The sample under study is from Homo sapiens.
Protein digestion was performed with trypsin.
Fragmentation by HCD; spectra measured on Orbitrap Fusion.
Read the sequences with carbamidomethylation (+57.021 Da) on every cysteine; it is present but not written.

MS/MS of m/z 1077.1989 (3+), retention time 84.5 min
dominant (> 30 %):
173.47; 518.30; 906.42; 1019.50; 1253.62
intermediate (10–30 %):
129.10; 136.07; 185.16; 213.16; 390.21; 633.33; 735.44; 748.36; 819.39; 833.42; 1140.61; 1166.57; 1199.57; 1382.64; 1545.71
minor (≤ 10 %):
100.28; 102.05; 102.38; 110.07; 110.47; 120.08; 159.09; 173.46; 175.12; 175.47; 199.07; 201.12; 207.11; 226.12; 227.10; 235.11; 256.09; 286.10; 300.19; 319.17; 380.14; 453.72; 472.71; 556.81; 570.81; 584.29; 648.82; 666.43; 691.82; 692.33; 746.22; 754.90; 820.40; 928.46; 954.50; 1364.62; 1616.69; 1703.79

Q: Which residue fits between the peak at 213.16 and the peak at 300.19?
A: Subtraction gives 87.03, which matches the residue mass of serine (S) (87.03).

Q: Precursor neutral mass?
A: Taking the proton mass 1.00728 off the m/z and then multiplying by 3 gives 3228.575 Da.

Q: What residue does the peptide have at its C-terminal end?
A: Arginine, i.e. R.

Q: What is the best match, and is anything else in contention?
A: VLSPLRS[+79.9663]PPLIGSESAYESFLSADDKASGR
ID confidence: 0.98

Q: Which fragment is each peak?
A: 102.05: immonium E; 120.08: immonium F; 136.07: immonium Y; 175.12: y1; 185.16: a2; 201.12: internal LS; 207.11: internal AY-CO; 213.16: b2; 235.11: internal AY; 300.19: b3; 319.17: y3; 380.14: internal YES; 390.21: y4; 453.72: y9++; 518.30: y5; 570.81: b10++; 633.33: y6; 666.43: b6; 691.82: y13++; 692.33: y13++ iso1; 735.44: b7-H3PO4; 748.36: y7; 754.90: b14-H2O++; 819.39: y8; 833.42: b7; 906.42: y9; 1019.50: y10; 1140.61: b10; 1166.57: y11; 1364.62: y13-H2O; 1382.64: y13; 1545.71: y14; 1703.79: y16

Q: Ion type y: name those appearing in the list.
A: y1, y3, y4, y5, y6, y7, y8, y9, y10, y11, y13, y14 and y16.

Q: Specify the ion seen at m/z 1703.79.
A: m/z 1703.79 is assigned as y16, that is, the last 16 residues (SAYESFLSADDKASGR), charge 1+.

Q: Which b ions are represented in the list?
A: b2, b3, b6, b7 and b10.

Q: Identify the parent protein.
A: Microtubule-associated protein 1B (MAP1B, P46821), residues 1394 to 1423.